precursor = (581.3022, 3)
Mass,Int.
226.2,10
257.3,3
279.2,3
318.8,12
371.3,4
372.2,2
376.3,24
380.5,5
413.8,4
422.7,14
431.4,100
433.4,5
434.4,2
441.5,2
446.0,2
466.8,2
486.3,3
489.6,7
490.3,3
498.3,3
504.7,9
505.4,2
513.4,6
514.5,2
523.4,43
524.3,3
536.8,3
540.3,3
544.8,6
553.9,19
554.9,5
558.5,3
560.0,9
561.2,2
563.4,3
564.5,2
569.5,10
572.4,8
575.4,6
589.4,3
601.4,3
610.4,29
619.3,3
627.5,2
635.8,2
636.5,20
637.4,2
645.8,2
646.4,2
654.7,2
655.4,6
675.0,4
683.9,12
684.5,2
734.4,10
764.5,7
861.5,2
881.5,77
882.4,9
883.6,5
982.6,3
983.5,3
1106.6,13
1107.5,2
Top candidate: (tmt)-EEMDFPQLM(ox)K(tmt)
Posterior probability: 0.99
Modifications: a TMT 6/10/11-plex tag on the N-terminus, oxidation on M9 and a TMT 6/10/11-plex tag on K10
Calculated mass: 1740.8832 Da
Share of listed intensity explained: 64%
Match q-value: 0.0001
Protein: Eukaryotic translation initiation factor 3 subunit D (EIF3D, O15371)
Location: 172-181
Taxon: Homo sapiens
Observed mass: 1740.885 Da
Assigned peaks: 318.8 is y3^2 | 376.3 is y1 | 431.4 is y5^2 | 504.7 is y6^2 | 523.4 is y2 | 524.3 is y2+i | 544.8 is b7-18^2 | 610.4 is b8^2 | 619.3 is b3 | 636.5 is y3 | 637.4 is y3+i | 734.4 is b4 | 764.5 is y4 | 861.5 is y5 | 881.5 is b5 | 882.4 is b5+i | 1106.6 is b7 | 1107.5 is b7+i

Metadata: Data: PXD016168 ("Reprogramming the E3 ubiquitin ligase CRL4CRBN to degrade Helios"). The specimen is from Homo sapiens. The sample: run type: fraction series; strain: Jurkat; material: cells; health: T-cell acute lymphoblastic leukemia cell line; time: 4 hours; tmt channels: vehicle (DMSO) x3, ALV1 1 µM, ALV2 1 µM; fraction: 11. Proteolysis: trypsin. Instrument = Orbitrap Fusion Lumos; fragmentation = CID. Fragment tolerance: 0.5 m/z.